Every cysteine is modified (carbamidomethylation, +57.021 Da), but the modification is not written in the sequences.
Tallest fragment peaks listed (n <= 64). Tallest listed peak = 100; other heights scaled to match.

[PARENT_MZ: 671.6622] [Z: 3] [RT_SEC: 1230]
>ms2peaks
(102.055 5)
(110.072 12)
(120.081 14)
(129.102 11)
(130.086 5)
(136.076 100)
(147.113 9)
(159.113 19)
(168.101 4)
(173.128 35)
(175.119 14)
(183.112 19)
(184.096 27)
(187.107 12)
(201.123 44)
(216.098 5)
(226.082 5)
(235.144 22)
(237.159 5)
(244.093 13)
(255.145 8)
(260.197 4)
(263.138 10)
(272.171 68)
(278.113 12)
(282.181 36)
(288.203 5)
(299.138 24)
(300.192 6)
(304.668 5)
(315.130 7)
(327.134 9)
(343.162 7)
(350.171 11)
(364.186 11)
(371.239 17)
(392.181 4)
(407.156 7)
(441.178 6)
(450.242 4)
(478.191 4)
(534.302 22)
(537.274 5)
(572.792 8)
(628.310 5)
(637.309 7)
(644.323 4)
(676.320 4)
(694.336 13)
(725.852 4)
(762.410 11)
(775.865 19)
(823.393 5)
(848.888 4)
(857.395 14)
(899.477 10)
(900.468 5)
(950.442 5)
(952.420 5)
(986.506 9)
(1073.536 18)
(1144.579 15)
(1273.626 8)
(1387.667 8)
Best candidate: ISVYYNEASSHK(+100.02)YVPR
Certainty: 0.99
Alternatives: none found
PTMs: succinylation on K12
Formula: C91H133N23O29
Theoretical neutral mass: 2011.9640 Da
Mass error: +0.4 ppm
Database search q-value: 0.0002
Organism: Mus musculus
Measured neutral mass: 2011.965 Da
Matched peaks: {"136.076": "Y immonium", "272.171": "y2", "201.123": "b2", "282.181": "b3-H2O", "173.128": "a2", "299.138": "int(YY-CO)", "534.302": "y4", "235.144": "int(VY-CO)", "183.112": "b2-H2O", "775.865": "y12 2+", "159.113": "int(SV-CO)", "1073.536": "y8", "371.239": "y3", "1144.579": "y9", "175.119": "y1", "857.395": "y13 2+", "244.093": "int(NE)", "694.336": "y11 2+", "187.107": "int(SV)", "278.113": "int(YN)", "110.072": "H immonium", "364.186": "int(K(+100.02)Y-CO)", "350.171": "int(SVY)", "762.410": "y5", "899.477": "y6", "263.138": "int(VY)", "986.506": "y7", "327.134": "int(YY)", "572.792": "y9 2+", "1387.667": "y11", "255.145": "y2-NH3", "1273.626": "y10", "315.130": "int(NEA)", "637.309": "y10 2+", "407.156": "int(YNE)", "300.192": "b3", "441.178": "int(YYN)", "950.442": "y15 2+", "628.310": "y10-H2O 2+", "537.274": "y8 2+", "216.098": "int(NE-CO)", "102.055": "E immonium", "226.082": "int(NE-H2O)", "848.888": "y13-NH3 2+", "392.181": "int(K(+100.02)Y)", "478.191": "int(YNEA)", "450.242": "y6 2+"}

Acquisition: In terms of species, the sample is from Mus musculus. The study asks how lysine succinylation of brain proteins changes after intracerebral hemorrhage in mice. Hemorrhage was induced by collagenase injection into the left striatum, with saline-injected sham controls. Brain tissue was taken 3 days later for label-free quantitative succinylproteomics, with three biological replicates per group. Recorded for this sample: strain: C57BL/6; material: brain tissue; treatment: sham (saline injection); time: 3 days after surgery; extract: succinyllysine-enriched peptides. Digestion of the proteins employed trypsin. Fragment spectra were generated by HCD and measured on Q Exactive HF.